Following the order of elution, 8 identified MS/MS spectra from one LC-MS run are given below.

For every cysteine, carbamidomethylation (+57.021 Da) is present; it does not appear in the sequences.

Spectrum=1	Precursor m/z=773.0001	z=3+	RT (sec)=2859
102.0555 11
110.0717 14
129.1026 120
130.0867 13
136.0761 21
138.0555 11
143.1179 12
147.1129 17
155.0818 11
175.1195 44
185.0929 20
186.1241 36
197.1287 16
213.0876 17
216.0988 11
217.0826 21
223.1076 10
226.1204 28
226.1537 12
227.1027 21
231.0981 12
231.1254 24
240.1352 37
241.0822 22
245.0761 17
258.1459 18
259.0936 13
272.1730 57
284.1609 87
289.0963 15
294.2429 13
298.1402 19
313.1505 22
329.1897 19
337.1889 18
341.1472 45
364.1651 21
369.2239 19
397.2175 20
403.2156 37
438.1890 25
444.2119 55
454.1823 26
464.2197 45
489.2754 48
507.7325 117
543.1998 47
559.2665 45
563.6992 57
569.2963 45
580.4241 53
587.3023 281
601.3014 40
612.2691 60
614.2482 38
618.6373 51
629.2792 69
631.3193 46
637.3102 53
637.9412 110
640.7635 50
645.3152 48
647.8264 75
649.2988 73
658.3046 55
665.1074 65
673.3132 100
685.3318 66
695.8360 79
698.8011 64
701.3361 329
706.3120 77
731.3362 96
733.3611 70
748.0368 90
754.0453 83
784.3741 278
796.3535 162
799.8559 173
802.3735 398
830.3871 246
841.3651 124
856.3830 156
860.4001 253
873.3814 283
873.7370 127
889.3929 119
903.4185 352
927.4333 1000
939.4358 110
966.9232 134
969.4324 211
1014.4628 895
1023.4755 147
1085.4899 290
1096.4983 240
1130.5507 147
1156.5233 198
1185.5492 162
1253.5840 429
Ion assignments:
175.1195 y1+
403.2156 y3+
587.3023 y5+
701.3361 y6+
830.3871 y7+
927.4333 y8+
464.2197 y8++
1014.4628 y9+
507.7325 y9++
1085.4899 y10+
1156.5233 y11+
1253.5840 y12+
289.0963 b2+
569.2963 y5-H2O+
240.1352 PAA internal
298.1402 EPA internal
341.1472 PEN internal
102.0555 immonium E
Candidate sequences:
- QCGNCGKEEPAASPENPSPMR picked at isotope +1 90%
- QCGN(+0.98)CGKEEPAASPENPSPMR 5%
A deamidated peptide is hard to tell from a heavier isotope of the unmodified one.
Chemical formula: C91H146N30O35S3 | Backbone bonds with an ion: 11 of 20 | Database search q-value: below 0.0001

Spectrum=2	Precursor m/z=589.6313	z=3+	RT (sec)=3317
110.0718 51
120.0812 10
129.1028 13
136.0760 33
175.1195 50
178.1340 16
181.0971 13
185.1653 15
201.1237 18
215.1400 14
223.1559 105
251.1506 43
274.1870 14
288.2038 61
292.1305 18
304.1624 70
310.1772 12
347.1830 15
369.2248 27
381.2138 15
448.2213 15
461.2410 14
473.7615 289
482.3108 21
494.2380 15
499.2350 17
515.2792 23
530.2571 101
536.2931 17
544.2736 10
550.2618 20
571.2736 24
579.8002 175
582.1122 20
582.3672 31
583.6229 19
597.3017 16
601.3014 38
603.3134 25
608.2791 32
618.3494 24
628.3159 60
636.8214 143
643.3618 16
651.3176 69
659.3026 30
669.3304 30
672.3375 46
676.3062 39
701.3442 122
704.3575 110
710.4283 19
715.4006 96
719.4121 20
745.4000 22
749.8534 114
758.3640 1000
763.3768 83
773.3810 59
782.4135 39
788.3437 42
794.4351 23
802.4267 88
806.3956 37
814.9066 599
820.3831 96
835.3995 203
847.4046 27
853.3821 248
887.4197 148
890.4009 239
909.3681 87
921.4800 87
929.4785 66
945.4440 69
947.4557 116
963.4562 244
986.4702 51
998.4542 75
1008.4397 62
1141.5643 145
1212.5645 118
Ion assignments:
175.1195 y1+
304.1624 y2+
530.2571 y4+
473.7615 y7++
579.8002 y9++
636.8214 y10++
701.3442 y11++
758.3640 y12++
814.9066 y13++
251.1506 b2+
494.2380 b4+
608.2791 b5+
669.3304 y5-NH3+
782.4135 y6-NH3+
929.4785 y7-NH3+
1141.5643 y9-NH3+
749.8534 y12-NH3++
806.3956 y13-NH3++
347.1830 b3-H2O+
223.1559 a2+
583.6229 precursor-NH3+++
110.0718 immonium H
120.0812 immonium F
Candidate sequences:
- HINENPDFIRPEER picked at isotope +1 99%
Chemical formula: C76H116N24O25 | Backbone bonds with an ion: 9 of 13 | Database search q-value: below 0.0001

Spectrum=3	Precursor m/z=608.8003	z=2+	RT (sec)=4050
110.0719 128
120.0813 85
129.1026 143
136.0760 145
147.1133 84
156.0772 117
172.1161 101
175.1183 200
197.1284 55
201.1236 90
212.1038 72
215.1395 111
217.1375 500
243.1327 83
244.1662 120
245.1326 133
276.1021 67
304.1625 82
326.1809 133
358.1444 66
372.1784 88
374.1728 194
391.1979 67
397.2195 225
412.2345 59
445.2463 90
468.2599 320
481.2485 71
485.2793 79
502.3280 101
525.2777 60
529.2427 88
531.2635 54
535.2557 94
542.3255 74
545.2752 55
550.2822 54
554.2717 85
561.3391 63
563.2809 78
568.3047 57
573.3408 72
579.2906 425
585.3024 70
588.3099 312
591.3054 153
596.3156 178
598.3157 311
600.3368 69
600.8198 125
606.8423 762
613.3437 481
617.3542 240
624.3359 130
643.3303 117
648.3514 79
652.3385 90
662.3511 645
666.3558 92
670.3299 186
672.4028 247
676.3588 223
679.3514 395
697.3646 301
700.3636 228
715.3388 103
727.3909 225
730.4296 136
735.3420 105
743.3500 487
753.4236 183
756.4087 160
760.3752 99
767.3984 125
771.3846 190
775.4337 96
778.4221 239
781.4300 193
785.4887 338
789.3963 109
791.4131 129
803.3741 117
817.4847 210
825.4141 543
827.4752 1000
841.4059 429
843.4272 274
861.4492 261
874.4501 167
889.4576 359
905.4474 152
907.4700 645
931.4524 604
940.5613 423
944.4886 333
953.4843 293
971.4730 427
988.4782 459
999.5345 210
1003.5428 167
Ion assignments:
156.0772 y1+
326.1809 y3+
397.2195 y4+
468.2599 y5+
596.3156 y6+
743.3500 y7+
372.1784 y7++
971.4730 y9+
245.1326 b2+
374.1728 b3+
579.2906 y6-NH3+
679.3514 y7-CH4SO+
778.4221 y8-CH4SO+
907.4700 y9-CH4SO+
217.1375 a2+
110.0719 immonium H
Candidate sequences:
- MLEVM(+15.99)QAAGLH picked at isotope +1 99%
Chemical formula: C51H86N14O16S2 | Backbone bonds with an ion: 8 of 10 | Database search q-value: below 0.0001

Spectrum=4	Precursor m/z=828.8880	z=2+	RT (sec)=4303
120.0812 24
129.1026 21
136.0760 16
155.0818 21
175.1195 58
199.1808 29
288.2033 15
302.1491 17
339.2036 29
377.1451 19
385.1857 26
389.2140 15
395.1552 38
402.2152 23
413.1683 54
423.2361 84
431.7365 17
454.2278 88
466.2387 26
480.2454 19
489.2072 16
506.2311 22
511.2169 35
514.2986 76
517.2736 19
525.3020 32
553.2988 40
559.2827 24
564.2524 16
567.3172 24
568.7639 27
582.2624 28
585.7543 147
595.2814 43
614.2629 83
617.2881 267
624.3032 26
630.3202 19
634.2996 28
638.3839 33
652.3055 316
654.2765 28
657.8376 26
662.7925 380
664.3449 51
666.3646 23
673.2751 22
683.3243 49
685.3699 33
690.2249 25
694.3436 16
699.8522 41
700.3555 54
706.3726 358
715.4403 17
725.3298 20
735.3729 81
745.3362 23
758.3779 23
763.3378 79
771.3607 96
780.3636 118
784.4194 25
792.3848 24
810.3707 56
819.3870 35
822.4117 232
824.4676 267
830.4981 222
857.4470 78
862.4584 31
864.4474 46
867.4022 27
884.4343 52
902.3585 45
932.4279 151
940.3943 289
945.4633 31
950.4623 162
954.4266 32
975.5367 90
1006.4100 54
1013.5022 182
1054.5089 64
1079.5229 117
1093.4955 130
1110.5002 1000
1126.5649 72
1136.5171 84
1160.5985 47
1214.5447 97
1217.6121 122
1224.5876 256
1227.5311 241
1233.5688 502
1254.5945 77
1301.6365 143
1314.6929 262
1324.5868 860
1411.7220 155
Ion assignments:
175.1195 y1+
389.2140 y3+
517.2736 y4+
664.3449 y5+
735.3729 y6+
822.4117 y7+
950.4623 y8+
1110.5002 y9+
413.1683 b4-H2O+
902.3585 b8-NH3+
120.0812 immonium F
Candidate sequences:
- EAETICQSAFQVDR picked at isotope +3 99%
Chemical formula: C68H108N20O26S | Backbone bonds with an ion: 8 of 13 | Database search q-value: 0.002

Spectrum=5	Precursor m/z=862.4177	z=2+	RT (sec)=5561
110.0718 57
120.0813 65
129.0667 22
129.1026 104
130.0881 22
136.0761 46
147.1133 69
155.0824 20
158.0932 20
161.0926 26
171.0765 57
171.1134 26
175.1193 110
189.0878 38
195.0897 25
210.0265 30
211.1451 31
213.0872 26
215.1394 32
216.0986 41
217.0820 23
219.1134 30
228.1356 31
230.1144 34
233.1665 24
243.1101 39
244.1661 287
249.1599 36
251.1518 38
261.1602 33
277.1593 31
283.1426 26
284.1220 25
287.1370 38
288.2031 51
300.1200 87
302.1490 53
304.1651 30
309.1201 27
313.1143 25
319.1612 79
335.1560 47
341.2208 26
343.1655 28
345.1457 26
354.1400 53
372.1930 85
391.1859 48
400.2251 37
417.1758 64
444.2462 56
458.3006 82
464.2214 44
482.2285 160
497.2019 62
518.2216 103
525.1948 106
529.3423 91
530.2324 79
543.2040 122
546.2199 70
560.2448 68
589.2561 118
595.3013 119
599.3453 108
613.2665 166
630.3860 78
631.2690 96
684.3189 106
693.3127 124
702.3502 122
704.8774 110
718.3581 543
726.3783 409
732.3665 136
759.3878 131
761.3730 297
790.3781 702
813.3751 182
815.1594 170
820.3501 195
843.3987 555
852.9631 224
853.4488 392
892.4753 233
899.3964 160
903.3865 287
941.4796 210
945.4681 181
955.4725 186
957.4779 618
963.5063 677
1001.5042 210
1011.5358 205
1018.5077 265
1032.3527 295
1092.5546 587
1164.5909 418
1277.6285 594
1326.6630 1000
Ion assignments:
147.1133 y1+
244.1661 y2+
458.3006 y4+
529.3423 y5+
630.3860 y6+
892.4753 y8+
963.5063 y9+
1092.5546 y10+
1277.6285 y12+
189.0878 b2+
631.2690 b6+
129.1026 y1-H2O+
130.0881 y1-NH3+
171.0765 b2-H2O+
300.1200 b3-H2O+
543.2040 b5-NH3+
613.2665 b6-H2O+
161.0926 a2+
120.0813 immonium F
Candidate sequences:
- TSEQNAEADFTATIPK picked at isotope +1 99%
Chemical formula: C73H115N19O29 | Backbone bonds with an ion: 10 of 15 | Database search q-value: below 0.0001

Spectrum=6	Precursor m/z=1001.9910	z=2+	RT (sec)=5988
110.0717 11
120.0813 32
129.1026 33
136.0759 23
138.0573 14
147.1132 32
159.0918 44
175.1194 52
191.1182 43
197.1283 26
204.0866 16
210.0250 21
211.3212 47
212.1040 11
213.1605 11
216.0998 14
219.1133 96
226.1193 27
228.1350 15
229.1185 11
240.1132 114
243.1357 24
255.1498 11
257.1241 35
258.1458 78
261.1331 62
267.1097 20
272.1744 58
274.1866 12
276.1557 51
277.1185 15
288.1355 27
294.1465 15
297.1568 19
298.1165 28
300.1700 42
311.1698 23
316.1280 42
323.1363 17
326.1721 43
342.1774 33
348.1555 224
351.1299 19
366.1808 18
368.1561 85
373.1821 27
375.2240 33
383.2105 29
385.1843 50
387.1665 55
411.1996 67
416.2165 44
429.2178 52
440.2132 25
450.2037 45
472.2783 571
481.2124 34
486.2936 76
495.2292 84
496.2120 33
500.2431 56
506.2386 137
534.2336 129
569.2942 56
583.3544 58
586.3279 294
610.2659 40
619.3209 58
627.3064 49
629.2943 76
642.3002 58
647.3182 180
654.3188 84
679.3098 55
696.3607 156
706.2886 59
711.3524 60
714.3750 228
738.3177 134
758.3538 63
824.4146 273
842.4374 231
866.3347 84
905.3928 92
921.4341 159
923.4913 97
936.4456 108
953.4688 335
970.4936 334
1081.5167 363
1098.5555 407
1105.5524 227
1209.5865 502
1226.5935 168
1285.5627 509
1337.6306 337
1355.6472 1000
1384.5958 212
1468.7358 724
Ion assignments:
147.1132 y1+
276.1557 y2+
375.2240 y3+
472.2783 y4+
586.3279 y5+
714.3750 y6+
842.4374 y7+
970.4936 y8+
1098.5555 y9+
1355.6472 y11+
1468.7358 y12+
219.1133 b2+
348.1555 b3+
534.2336 b4+
647.3182 b5+
129.1026 y1-H2O+
258.1458 y2-H2O+
569.2942 y5-NH3+
696.3607 y6-H2O+
824.4146 y7-H2O+
953.4688 y8-NH3+
1081.5167 y9-NH3+
1209.5865 y10-NH3+
1337.6306 y11-H2O+
758.3538 b6-H2O+
191.1182 a2+
506.2386 a4+
619.3209 a5+
197.1283 PV internal
212.1040 NP internal
229.1185 VE internal
243.1357 LE internal
257.1241 QQ internal
272.1744 WL-CO internal
288.1355 EW-CO internal
298.1165 EW-H2O internal
300.1700 WL internal
311.1698 NPV internal
316.1280 EW internal
326.1721 PVE internal
385.1843 QQQ internal
387.1665 AEW internal
440.2132 NPVE internal
120.0813 immonium F
159.0918 immonium W
Candidate sequences:
- FAEWLEQQQQQNPVEK picked at isotope +1 99%
Chemical formula: C89H132N24O29 | Backbone bonds with an ion: 13 of 15 | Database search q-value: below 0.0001

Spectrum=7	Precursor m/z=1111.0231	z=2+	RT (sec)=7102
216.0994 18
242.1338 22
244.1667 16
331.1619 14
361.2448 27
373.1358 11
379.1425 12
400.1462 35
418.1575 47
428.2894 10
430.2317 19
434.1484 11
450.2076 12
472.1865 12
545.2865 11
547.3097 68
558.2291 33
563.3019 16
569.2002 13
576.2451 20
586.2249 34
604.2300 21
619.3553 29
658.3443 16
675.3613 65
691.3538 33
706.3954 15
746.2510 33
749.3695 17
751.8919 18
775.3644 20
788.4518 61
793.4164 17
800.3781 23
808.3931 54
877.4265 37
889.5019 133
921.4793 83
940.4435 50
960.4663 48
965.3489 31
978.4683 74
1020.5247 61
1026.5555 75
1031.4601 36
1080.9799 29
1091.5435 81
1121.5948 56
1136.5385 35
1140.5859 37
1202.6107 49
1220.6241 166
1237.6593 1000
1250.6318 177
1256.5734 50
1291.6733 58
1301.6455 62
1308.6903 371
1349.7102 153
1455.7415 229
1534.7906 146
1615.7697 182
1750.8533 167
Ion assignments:
361.2448 y3+
547.3097 y5+
675.3613 y6+
788.4518 y7+
889.5019 y8+
1026.5555 y9+
1140.5859 y10+
1237.6593 y11+
1308.6903 y12+
1455.7415 y13+
1615.7697 y14+
808.3931 y14++
216.0994 b2+
418.1575 b4+
604.2300 b5+
658.3443 y6-NH3+
1220.6241 y11-NH3+
1291.6733 y12-NH3+
400.1462 b4-H2O+
586.2249 b5-H2O+
746.2510 b6-H2O+
965.3489 b8-NH3+
576.2451 a5+
379.1425 CFA internal
434.1484 SWC internal
450.2076 PNHT internal
691.3538 PNHTLQ internal
Candidate sequences:
- NTDSWCFAPNHTLQGETLK picked at isotope +2 99%
Chemical formula: C96H143N27O32S | Backbone bonds with an ion: 13 of 18 | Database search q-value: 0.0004

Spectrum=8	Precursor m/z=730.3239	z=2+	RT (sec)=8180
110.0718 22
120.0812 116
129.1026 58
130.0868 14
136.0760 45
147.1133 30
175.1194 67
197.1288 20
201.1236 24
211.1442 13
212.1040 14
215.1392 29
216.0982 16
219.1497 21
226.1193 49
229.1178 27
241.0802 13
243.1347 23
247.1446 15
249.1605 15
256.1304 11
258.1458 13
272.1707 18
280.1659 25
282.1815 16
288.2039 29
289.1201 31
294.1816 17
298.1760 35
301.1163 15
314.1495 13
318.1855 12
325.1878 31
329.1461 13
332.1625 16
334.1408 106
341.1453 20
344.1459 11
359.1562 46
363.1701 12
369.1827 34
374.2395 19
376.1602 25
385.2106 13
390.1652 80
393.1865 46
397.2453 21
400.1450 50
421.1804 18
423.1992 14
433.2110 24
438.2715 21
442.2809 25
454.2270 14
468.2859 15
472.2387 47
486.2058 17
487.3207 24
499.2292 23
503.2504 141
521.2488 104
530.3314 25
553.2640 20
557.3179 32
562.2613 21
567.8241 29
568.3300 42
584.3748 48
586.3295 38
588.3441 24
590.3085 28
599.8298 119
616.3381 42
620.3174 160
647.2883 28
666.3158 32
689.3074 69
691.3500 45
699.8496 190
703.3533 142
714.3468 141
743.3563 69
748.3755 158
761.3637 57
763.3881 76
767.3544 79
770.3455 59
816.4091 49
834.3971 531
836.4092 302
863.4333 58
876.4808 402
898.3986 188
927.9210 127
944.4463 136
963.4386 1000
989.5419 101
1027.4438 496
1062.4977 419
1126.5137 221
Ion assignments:
175.1194 y1+
393.1865 y2+
521.2488 y3+
620.3174 y4+
767.3544 y5+
898.3986 y6+
1027.4438 y7+
1126.5137 y8+
334.1408 b3+
433.2110 b4+
562.2613 b5+
376.1602 y2-NH3+
703.3533 y5-CH4SO+
834.3971 y6-CH4SO+
963.4386 y7-CH4SO+
318.1855 AFV internal
120.0812 immonium F
Candidate sequences:
- DAFVEMM(+15.99)VQW(+31.99)R 90%
Chemical formula: C63H94N16O20S2 | Backbone bonds with an ion: 8 of 10 | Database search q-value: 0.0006

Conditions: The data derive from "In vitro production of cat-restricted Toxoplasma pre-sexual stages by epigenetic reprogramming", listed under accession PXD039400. Species in the dataset: Homo sapiens and Toxoplasma gondii RH. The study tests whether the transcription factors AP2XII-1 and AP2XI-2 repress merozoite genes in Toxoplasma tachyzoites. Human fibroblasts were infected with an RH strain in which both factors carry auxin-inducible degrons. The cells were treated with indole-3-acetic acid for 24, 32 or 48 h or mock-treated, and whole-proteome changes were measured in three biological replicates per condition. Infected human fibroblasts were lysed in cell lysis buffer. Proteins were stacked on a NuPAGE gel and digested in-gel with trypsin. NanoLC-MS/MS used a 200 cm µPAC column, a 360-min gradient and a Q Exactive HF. Sample conditions: strain: RH AP2XII-1 mAID / AP2XI-2 mAID; material: infected human foreskin fibroblast cells; genotype: AP2XII-1 and AP2XI-2 conditional double knockdown (auxin-inducible degron); treatment: indole-3-acetic acid (AP2 depletion); time: 48 h; medium: DMEM with 10% fetal bovine serum. The digesting enzyme was trypsin. Instrument of acquisition: Q Exactive HF.